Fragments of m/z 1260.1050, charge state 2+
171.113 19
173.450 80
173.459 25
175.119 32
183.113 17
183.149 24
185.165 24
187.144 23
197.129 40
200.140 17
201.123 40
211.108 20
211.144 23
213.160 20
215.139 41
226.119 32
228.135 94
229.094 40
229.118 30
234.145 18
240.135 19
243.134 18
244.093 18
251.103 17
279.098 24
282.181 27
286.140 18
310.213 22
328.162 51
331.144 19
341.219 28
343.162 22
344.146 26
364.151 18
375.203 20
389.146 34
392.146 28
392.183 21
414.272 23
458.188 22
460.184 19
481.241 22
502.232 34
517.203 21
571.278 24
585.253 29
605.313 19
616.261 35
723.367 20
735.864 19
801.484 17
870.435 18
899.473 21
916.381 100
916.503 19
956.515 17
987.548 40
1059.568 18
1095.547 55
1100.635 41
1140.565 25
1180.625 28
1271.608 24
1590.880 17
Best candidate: DDLNLTFDIDVYPQFELGNYK
Confidence: strong, 90%
Formula: C116H167N25O38
Precursor mass error: +2.0 ppm
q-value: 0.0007
Protein match: Trigger factor (tig, Q8R5Z2)
Residues: 99-119
Species: Fusobacterium nucleatum
Marked peaks:
171.113 19 ?
173.450 80 ?
173.459 25 ?
175.119 32 ?
183.113 17 ?
183.149 24 ?
185.165 24 ?
187.144 23 ?
197.129 40 ?
200.140 17 ?
201.123 40 ?
211.108 20 ?
211.144 23 ?
213.160 20 ?
215.139 41 ?
226.119 32 ?
228.135 94 ?
229.094 40 ?
229.118 30 ?
234.145 18 ?
240.135 19 ?
243.134 18 ?
244.093 18 ?
251.103 17 ?
279.098 24 ?
282.181 27 ?
286.140 18 ?
310.213 22 ?
328.162 51 ?
331.144 19 ?
341.219 28 ?
343.162 22 ?
344.146 26 b3
364.151 18 ?
375.203 20 ?
389.146 34 ?
392.146 28 ?
392.183 21 ?
414.272 23 ?
458.188 22 b4
460.184 19 ?
481.241 22 y4
502.232 34 ?
517.203 21 ?
571.278 24 b5
585.253 29 ?
605.313 19 ?
616.261 35 ?
723.367 20 y6
735.864 19 ?
801.484 17 ?
870.435 18 y7
899.473 21 ?
916.381 100 ?
916.503 19 ?
956.515 17 ?
987.548 40 ?
1059.568 18 ?
1095.547 55 y9
1100.635 41 ?
1140.565 25 ?
1180.625 28 ?
1271.608 24 ?
1590.880 17 ?

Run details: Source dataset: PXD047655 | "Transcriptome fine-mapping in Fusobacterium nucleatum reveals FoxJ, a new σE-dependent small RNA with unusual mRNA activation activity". This one is from Fusobacterium nucleatum subsp. nucleatum ATCC 23726. Sample conditions: strain: ATCC 23726; material: cells; genome: NZ_CP028109.1. The digest was prepared with trypsin. The mass spectrometer used was Orbitrap Fusion, with HCD as the fragmentation method.